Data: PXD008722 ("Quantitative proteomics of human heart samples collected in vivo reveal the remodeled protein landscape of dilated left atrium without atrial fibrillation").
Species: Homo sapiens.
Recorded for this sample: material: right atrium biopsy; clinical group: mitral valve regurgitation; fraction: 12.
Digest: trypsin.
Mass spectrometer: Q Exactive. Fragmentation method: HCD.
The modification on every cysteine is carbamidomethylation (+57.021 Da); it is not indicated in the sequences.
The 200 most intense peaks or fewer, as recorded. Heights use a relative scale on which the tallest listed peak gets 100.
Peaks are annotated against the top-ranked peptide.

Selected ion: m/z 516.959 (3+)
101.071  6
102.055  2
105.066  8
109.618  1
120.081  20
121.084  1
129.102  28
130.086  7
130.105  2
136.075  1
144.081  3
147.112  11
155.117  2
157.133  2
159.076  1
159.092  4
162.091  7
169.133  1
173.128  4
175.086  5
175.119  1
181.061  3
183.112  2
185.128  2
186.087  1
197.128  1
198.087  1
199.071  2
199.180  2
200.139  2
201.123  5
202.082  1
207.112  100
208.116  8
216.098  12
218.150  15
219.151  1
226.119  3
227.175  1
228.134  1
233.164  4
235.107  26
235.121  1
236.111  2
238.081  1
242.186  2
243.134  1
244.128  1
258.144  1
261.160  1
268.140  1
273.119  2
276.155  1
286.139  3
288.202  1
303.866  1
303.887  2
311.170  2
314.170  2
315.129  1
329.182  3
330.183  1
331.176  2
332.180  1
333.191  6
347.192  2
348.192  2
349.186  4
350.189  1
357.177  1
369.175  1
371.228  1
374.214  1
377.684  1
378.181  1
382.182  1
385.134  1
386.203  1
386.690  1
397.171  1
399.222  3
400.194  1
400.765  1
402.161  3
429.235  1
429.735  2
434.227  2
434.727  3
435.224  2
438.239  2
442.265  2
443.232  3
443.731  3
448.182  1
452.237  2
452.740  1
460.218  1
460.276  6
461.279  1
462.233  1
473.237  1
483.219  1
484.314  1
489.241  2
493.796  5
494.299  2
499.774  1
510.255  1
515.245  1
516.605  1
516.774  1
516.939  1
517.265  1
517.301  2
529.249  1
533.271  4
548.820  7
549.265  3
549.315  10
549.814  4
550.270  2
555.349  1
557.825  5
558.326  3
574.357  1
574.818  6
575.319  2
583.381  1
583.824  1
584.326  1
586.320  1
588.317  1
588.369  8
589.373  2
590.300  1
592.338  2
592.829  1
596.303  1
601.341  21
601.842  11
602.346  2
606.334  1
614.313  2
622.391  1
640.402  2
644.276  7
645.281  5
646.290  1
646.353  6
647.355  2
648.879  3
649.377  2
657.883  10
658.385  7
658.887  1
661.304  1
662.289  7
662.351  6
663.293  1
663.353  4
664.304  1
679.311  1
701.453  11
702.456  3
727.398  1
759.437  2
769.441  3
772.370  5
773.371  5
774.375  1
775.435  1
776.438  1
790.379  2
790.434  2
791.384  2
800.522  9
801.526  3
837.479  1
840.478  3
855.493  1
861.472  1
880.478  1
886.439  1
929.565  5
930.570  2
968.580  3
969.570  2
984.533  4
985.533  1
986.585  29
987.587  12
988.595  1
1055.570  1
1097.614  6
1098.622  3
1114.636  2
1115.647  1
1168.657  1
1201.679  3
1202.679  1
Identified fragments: 147.112 (y1+); 218.150 (y2+); 347.192 (y3+); 460.276 (y4+); 588.369 (y5+); 701.453 (y6+); 800.522 (y7+); 400.765 (y7++); 929.565 (y8+); 986.585 (y9+); 493.796 (y9++); 1114.636 (y10+); 557.825 (y10++); 1201.679 (y11+); 601.341 (y11++); 657.883 (y12++); 235.107 (b2+); 129.102 (y1-H2O+); 130.086 (y1-NH3+); 200.139 (y2-H2O+); 201.123 (y2-NH3+); 329.182 (y3-H2O+); 442.265 (y4-H2O+); 968.580 (y9-H2O+); 1097.614 (y10-NH3+); 548.820 (y10-H2O++); 549.315 (y10-NH3++); 592.338 (y11-H2O++); 648.879 (y12-H2O++); 207.112 (a2+); 186.087 (int(QG)); 198.087 (int(SQ-H2O)); 216.098 (int(SQ)); 233.164 (int(FL-CO)); 242.186 (int(LK)); 243.134 (int(LE)); 261.160 (int(FL)); 273.119 (int(SQG)); 286.139 (int(GQ[Deamidated]V)); 314.170 (int(LEA)); 315.129 (int(QGQ[Deamidated])); 348.192 (int(FLS)); 371.228 (int(KLE)); 386.203 (int(LSQG)); 399.222 (int(GQ[Deamidated]VL)); 402.161 (int(SQGQ[Deamidated])); 484.314 (int(LKLE)); 101.071 (Imm-Q); 102.055 (Imm-E); 120.081 (Imm-F); 121.084 (Imm-F isotope); 130.105 (y1-H2O+ isotope); 208.116 (a2+ isotope); 219.151 (y2+ isotope); 236.111 (b2+ isotope); 330.183 (y3-H2O+ isotope); 461.279 (y4+ isotope); 494.299 (y9++ isotope); 549.814 (y10-NH3++ isotope); 558.326 (y10++ isotope); 589.373 (y5+ isotope); 601.842 (y11++ isotope); 602.346 (y11++ 2nd isotope); 649.377 (y12-H2O++ isotope); 658.385 (y12++ isotope); 658.887 (y12++ 2nd isotope); 702.456 (y6+ isotope); 801.526 (y7+ isotope); 930.570 (y8+ isotope); 987.587 (y9+ isotope); 988.595 (y9+ 2nd isotope); 1098.622 (y10-NH3+ isotope); 1115.647 (y10+ isotope); 1202.679 (y11+ isotope)
Best hit: SFLSQGQ[Deamidated]VLKLEAK
Match probability: 99%
Runners-up: none
PTMs: deamidation on Q7
Matched intensity: 68%
Bonds covered: 12 of 13
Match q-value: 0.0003
Source protein: ATP synthase peripheral stalk subunit OSCP, mitochondrial (ATP5PO, P48047)
Organism: Homo sapiens